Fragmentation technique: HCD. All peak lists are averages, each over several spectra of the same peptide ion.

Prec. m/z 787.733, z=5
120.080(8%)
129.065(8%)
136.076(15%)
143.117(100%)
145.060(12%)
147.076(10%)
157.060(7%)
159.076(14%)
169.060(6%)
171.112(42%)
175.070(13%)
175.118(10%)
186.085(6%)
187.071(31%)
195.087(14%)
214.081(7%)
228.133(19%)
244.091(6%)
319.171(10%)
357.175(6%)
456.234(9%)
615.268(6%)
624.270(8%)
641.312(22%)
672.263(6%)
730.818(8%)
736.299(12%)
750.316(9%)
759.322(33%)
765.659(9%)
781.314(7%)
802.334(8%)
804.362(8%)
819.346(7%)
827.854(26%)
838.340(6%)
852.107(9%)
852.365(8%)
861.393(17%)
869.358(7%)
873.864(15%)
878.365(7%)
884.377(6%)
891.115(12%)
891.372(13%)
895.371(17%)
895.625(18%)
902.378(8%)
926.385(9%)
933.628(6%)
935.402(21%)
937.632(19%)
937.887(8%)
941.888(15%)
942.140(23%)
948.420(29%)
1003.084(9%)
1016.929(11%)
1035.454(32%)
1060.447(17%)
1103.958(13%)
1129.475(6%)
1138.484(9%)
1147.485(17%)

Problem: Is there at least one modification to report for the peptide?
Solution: No modification to report.

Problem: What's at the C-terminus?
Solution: R, arginine.

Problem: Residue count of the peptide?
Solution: Its length is 40 residues.

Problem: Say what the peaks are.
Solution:
- F immonium, 120.080
- Y immonium, 136.076
- a2, 143.117
- int. SG, 145.060
- int. SS-CO, 147.076
- int. SS-H2O, 157.060
- int. GE-CO, 159.076
- int. GE-H2O, 169.060
- b2, 171.112
- int. SS, 175.070
- y1, 175.118
- int. GQ, 186.085
- int. GE, 187.071
- int. GH, 195.087
- b3, 228.133
- y3, 319.171
- b4, 357.175
- y4, 456.234
- y12 2+, 615.268
- y6-NH3, 624.270
- y6, 641.312
- y15 2+, 730.818
- y22 3+, 736.299
- y16-H2O 2+, 750.316
- y16 2+, 759.322
- y7, 804.362
- y17-NH3 2+, 819.346
- y17 2+, 827.854
- y8, 861.393
- y19-H2O 2+, 926.385
- y19 2+, 935.402
- y9, 948.420
- y20 2+, 1016.929
- y10, 1035.454
- y21 2+, 1060.447
- y22 2+, 1103.958
- y23-H2O 2+, 1138.484
- y23 2+, 1147.485

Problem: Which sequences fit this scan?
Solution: GLGESSGFGHHESSSGQSSSYSQHGSGSGHSSGYGQHGSR
Estimated probability: 99%
Close rivals: -

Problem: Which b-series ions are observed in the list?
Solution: b2, b3 and b4.

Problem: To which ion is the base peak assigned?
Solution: The ion at m/z 143.117 is a2, corresponding to the first 2 residues (GL), charge 1+, minus CO.

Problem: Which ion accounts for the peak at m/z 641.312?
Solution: The ion at m/z 641.312 is y6, corresponding to the last 6 residues (GQHGSR), charge 1+.

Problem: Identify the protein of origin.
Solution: Hornerin (HRNR, Q86YZ3), residues 1160 to 1199.